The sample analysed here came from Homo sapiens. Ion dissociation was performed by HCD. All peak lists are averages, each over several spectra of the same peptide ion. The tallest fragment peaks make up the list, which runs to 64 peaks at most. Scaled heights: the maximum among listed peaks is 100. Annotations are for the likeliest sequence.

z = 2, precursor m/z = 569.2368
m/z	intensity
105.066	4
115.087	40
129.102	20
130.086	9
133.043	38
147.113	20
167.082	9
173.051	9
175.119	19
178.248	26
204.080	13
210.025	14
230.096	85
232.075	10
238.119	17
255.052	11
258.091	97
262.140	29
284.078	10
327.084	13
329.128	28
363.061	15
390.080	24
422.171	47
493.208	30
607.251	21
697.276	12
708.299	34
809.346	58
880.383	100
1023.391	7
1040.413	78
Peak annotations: y1 = 147.113, y2 = 262.140, y3 = 422.171, y4 = 493.208, y5 = 607.251, y6 = 708.299, y7 = 809.346, y8 = 880.383, y9 = 1040.413, b2 = 258.091, b3 = 329.128, y1-H2O = 129.102, y1-NH3 = 130.086, y9-NH3 = 1023.391, a2 = 230.096, internal-C[Carbamidomethyl]A-CO = 204.080, internal-C[Carbamidomethyl]A = 232.075, imm(C(cam)) = 133.043
Putative peptide: PC[Carbamidomethyl]ATTNAC[Carbamidomethyl]DK (confidence 0.99)
Share of listed intensity explained: 76%
Bond coverage: 9 of 9
Protein's organism: Homo sapiens
Residues the ladder does not order: none